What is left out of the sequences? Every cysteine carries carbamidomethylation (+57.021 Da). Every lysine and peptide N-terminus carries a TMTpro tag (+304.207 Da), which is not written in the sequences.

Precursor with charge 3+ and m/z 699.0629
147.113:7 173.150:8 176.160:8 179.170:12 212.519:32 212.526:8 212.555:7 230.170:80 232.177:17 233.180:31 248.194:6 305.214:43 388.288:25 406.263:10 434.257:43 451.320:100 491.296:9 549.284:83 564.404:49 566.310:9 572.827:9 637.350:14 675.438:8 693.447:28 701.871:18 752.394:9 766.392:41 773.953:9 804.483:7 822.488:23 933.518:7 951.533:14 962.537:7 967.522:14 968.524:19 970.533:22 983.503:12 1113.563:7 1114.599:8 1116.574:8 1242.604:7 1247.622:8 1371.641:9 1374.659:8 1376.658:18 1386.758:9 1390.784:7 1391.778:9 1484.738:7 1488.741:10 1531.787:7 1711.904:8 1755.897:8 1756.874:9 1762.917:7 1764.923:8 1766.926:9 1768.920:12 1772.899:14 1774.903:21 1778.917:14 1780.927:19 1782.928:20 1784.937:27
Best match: EDKYEEEIK - near certain, 99%
Molecular formula: C75[13C]21H154N14[15N]6O30
Mass error: +0.1 ppm
Backbone bonds with an ion: 8 of 8
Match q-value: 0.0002
Order taken from the database: none
Labelled peaks: [(451.32, "y1"), (549.28, "b2"), (564.40, "y2"), (305.21, "cleaved tag"), (434.26, "b1"), (766.39, "b7^2"), (693.45, "y3"), (822.49, "y4"), (701.87, "b6^2"), (951.53, "y5"), (637.35, "b5^2"), (406.26, "a1"), (773.95, "y7^2"), (491.30, "b3^2"), (572.83, "b4^2"), (1114.60, "y6"), (675.44, "y3-H2O"), (1531.79, "b7"), (933.52, "y5-H2O"), (804.48, "y4-H2O")]

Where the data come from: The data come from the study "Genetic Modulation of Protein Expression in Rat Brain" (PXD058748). Origin (species): Rattus norvegicus. Recorded for this sample: material: whole brain. Enzyme used for proteolysis: trypsin. Acquisition: HCD on Orbitrap Fusion.